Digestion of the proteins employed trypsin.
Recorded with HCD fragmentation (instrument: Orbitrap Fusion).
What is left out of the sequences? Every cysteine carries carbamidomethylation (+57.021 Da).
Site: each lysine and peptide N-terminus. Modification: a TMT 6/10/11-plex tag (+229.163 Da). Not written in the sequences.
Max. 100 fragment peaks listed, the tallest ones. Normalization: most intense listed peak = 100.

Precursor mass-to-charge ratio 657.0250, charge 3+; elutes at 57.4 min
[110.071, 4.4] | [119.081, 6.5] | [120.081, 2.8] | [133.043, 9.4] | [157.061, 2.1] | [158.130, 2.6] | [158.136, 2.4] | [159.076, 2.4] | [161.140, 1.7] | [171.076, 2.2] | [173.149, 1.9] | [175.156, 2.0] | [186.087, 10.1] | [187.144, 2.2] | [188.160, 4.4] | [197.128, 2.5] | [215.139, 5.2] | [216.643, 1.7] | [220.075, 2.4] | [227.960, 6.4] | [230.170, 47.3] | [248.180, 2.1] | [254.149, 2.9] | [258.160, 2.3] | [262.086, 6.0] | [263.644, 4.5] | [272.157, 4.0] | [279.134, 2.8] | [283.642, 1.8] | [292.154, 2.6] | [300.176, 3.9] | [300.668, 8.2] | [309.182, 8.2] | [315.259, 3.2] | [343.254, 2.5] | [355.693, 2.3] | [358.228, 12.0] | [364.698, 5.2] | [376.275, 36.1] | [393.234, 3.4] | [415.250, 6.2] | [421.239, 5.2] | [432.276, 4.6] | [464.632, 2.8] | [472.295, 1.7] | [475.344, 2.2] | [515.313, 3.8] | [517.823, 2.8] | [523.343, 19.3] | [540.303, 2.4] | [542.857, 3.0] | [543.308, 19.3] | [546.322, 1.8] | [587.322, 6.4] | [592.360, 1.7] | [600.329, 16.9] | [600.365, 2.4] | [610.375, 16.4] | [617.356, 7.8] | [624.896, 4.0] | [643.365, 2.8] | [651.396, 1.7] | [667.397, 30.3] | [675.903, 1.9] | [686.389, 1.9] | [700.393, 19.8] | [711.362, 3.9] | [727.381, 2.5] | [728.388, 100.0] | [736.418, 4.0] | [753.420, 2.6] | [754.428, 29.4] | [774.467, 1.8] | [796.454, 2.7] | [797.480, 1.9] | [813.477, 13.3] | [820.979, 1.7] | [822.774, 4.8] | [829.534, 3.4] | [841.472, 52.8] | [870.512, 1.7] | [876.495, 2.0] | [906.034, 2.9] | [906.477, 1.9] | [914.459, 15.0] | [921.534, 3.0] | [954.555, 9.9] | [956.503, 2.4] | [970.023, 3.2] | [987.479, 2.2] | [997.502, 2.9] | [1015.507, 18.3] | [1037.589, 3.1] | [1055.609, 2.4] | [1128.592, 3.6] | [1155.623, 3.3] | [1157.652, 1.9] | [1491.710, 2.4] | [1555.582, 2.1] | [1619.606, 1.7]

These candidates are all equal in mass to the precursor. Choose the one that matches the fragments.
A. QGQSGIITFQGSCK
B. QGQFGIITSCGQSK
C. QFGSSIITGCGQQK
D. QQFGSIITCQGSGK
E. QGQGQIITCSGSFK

E, that is, QGQGQIITCSGSFK.

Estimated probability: 99%
Labelled peaks: 728.388 [b5] | 841.472 [b6] | 230.170 [whole tag] | 376.275 [y1] | 667.397 [y4] | 754.428 [y5] | 700.393 [a5] | 523.343 [y2] | 543.308 [b3] | 1015.507 [y7] | 600.329 [b4] | 610.375 [y3] | 914.459 [y6] | 813.477 [a6] | 358.228 [b1] | 186.087 [internal GQ] | 954.555 [b7] | 133.043 [Imm-C(cam)] | 415.250 [b2] | 262.086 [internal TC] | 215.139 [internal IT] | 736.418 [y5-H2O] | 711.362 [b5-NH3] | 515.313 [a3] | 1128.592 [y8] | 1037.589 [b8-H2O] | 997.502 [y7-H2O] | 120.081 [Imm-F] | 197.128 [internal IT-H2O] | 1055.609 [b8] | 187.144 [internal IT-CO] | 592.360 [y3-H2O]